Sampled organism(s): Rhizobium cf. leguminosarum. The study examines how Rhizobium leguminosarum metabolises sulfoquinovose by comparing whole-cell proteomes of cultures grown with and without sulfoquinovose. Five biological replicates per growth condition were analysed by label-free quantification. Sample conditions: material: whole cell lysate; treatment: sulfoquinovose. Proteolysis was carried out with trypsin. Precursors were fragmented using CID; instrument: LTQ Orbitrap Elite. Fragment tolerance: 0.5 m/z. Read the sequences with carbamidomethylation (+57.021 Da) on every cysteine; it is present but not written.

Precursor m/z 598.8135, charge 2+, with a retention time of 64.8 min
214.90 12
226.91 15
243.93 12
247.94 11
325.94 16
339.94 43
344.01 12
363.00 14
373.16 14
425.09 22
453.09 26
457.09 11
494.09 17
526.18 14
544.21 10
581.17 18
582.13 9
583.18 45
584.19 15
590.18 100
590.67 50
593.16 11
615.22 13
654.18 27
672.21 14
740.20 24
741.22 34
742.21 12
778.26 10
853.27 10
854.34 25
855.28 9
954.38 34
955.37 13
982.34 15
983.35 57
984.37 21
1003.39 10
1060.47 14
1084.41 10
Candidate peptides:
1. ITEIFVMDTK, probability 99%
PTMs: none; Chemical formula: C54H89N11O17S; Share of listed intensity explained: 24%; Bond coverage: 7 of 9; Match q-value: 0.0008; Measured neutral mass: 1195.612 Da
Annotation:
m/z 590.67: prec-NH3 2+
m/z 740.20: y(6)
m/z 494.09: y(4)
m/z 325.94: b(3)-H2O
m/z 982.34: y(8)
m/z 363.00: y(3)
m/z 214.90: b(2)
m/z 344.01: b(3)
m/z 593.16: y(5)
m/z 247.94: y(2)
m/z 457.09: b(4)
m/z 853.27: y(7)